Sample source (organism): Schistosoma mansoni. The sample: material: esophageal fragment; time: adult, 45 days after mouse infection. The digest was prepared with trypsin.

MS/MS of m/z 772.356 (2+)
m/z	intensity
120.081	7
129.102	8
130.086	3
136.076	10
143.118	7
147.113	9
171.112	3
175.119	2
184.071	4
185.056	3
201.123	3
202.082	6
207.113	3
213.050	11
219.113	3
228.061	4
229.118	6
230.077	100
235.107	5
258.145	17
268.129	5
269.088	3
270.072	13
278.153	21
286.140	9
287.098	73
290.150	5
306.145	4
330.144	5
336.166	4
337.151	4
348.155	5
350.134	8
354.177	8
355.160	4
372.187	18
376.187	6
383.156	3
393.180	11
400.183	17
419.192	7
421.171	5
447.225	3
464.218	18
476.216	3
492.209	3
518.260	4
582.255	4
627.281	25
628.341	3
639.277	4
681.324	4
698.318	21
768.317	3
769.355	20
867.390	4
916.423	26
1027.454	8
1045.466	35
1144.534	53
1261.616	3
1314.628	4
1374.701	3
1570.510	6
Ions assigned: 147.113 y1, 278.153 y2, 393.180 y3, 464.218 y4, 627.281 y5, 698.318 y6, 769.355 y7, 916.423 y8, 1045.466 y9, 1144.534 y10, 1314.628 y12, 230.077 b2, 287.098 b3, 400.183 b4, 129.102 y1-18, 130.086 y1-17, 1027.454 y9-18, 213.050 b2-17, 269.088 b3-18, 270.072 b3-17, 383.156 b4-17, 202.082 a2, 372.187 a4, 143.118 int. GI-28, 171.112 int. GI, 201.123 int. VE-28, 207.113 int. AY-28, 219.113 int. FA, 229.118 int. VE, 235.107 int. AY, 286.140 int. DGI, 290.150 int. FAA, 306.145 int. AAY, 330.144 int. EFA-18, 348.155 int. EFA, 350.134 int. YAD, 376.187 int. VEF, 419.192 int. EFAA, 421.171 int. AYAD, 447.225 int. VEFA, 120.081 imm(F), 136.076 imm(Y)
ID: NDGIVEFAAYADMK, 0.99
Modifications: none; Chemical formula: C68H102N16O23S; Theoretical neutral mass: 1542.7024 Da; Explained intensity: 86%; Backbone bonds with an ion: 12 of 13; Measured neutral mass: 1542.697 Da